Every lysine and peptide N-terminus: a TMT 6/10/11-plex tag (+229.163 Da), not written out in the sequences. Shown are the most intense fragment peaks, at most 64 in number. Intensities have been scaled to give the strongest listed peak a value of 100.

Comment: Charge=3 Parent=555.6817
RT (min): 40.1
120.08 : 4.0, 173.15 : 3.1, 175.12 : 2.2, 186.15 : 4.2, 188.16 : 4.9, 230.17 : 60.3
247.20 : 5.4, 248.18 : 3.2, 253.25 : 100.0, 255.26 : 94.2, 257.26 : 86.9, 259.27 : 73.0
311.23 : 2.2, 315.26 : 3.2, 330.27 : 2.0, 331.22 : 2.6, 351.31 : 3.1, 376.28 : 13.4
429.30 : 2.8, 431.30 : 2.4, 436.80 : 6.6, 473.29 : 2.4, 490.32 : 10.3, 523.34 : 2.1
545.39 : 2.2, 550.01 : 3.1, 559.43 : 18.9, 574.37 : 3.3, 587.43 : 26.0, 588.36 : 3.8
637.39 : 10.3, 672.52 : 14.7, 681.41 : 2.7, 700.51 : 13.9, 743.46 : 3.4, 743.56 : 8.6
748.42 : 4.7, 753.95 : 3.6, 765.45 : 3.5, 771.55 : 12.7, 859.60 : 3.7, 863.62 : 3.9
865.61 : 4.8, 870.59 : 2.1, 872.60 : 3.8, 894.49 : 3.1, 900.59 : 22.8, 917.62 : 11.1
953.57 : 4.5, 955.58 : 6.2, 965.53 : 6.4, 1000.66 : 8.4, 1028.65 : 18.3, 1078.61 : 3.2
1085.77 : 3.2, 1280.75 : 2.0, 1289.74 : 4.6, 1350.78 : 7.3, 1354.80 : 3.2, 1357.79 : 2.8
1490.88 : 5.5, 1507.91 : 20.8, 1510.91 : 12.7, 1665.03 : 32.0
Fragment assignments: intact tag = 230.17; parent = 1665.03; b1 = 587.43; b4 = 900.59; a1 = 559.43; b5 = 1028.65; a2 = 672.52; b2 = 700.51; y1 = 376.28; b3 = 771.55; y2 = 490.32; y3 = 637.39; a3 = 743.56; a5 = 1000.66; y6 = 965.53; y4-NH3 = 748.42; F immonium = 120.08; a4 = 872.60; b6^2 = 588.36; y4 = 765.45; y7 = 1078.61; parent-NH3^3 = 550.01; y5 = 894.49; y2-NH3 = 473.29
Interpretation: KIAEQFNK
Posterior probability: 50%
Competing matches: KLAEQFNK, 50%
The I/L forms fit the peaks equally well.
Neutral mass: 1664.023 Da

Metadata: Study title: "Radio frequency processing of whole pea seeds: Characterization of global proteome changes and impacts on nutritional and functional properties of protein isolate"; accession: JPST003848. In terms of species, the sample is from Lathyrus oleraceus subsp. oleraceus. Proteolysis: trypsin. Note that the instrument was Q Exactive.